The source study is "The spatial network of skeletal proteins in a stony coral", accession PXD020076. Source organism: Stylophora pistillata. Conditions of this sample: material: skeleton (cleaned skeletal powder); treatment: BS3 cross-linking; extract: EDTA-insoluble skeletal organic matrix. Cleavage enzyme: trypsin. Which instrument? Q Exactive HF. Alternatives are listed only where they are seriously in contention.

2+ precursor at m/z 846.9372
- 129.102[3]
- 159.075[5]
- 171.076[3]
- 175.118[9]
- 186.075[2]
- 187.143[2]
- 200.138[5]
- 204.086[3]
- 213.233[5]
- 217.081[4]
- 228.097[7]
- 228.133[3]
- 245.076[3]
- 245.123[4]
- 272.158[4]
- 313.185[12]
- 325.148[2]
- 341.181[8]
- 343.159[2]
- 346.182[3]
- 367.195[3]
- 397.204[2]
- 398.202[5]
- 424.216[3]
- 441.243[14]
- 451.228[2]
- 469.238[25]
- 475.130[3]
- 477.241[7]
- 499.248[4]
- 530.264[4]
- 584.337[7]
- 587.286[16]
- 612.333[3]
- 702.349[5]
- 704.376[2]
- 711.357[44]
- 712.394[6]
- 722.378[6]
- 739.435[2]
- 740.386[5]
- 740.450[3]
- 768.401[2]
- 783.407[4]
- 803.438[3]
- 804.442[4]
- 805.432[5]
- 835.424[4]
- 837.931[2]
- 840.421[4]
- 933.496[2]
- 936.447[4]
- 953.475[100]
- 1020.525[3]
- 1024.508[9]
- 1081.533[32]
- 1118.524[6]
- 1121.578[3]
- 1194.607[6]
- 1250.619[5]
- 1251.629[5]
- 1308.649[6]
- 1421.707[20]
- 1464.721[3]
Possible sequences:
1. TGLP(ox)GGLGAP(ox)GPVGPSGNR (0.90)
Formula: C71H117N23O25
Source protein: Collagen alpha-1(XXVII) chain B (col27a1b, A0A2B4SV32)
Residues: 467-485
Taxon: Stylophora pistillata
Neutral mass: 1691.860 Da
Stretches of unproven order: T1-G2, P12-V13, P15-S16, G17-N18
Assignments: b2 159.075 | int P(ox)G 171.076 | y1 175.118 | int P(ox)GG 228.097 | int GGL 228.133 | b3 272.158 | int GLP(ox)G 341.181 | y3 346.182 | b4-H2O 367.195 | int P(ox)GGLG 398.202 | b5-H2O 424.216 | int P(ox)GGLGA 469.238 | y10++ 477.241 | b6 499.248 | y5 530.264 | a7 584.337 | y6 587.286 | b7 612.333 | y16-H2O++ 702.349 | y16++ 711.357 | a9 712.394 | b9-H2O 722.378 | b9 740.386 | y8 783.407 | b10-H2O 835.424 | precursor-H2O++ 837.931 | y9 840.421 | y10-NH3 936.447 | y10 953.475 | y11 1024.508 | y12 1081.533 | y13 1194.607 | y14 1251.629 | y15 1308.649 | y16 1421.707